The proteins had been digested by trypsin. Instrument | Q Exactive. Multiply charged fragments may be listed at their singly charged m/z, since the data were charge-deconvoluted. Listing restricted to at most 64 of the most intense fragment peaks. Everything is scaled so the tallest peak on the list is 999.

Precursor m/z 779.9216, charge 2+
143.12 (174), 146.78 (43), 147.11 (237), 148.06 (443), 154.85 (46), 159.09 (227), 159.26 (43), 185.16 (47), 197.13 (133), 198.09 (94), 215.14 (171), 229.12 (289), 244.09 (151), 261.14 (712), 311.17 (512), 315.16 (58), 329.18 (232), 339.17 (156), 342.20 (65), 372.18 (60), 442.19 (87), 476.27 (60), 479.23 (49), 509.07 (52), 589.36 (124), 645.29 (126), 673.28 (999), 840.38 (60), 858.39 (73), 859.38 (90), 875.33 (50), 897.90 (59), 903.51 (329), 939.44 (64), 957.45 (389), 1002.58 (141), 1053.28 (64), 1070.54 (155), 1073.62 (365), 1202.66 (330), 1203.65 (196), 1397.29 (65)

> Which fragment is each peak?
147.11  y1
244.09  b3
315.16  int NSI
339.17  b4-H2O
342.20  int ILD
476.27  y4
589.36  y5
840.38  b9-NH3
903.51  y8
1002.58  y9
1073.62  y10
1202.66  y11

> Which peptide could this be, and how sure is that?
  EGGIEAVNSILDTIK	near certain

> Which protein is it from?
Eukaryotic translation initiation factor 2 subunit 1 (eif-2alpha, Q9BKU3), residues 241 to 255.

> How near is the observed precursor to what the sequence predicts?
Since the calculated m/z is 779.9198, the error works out to +2.3 ppm.

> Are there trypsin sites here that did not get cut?
Count: 0.

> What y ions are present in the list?
y1, y4, y5, y8, y9, y10 and y11.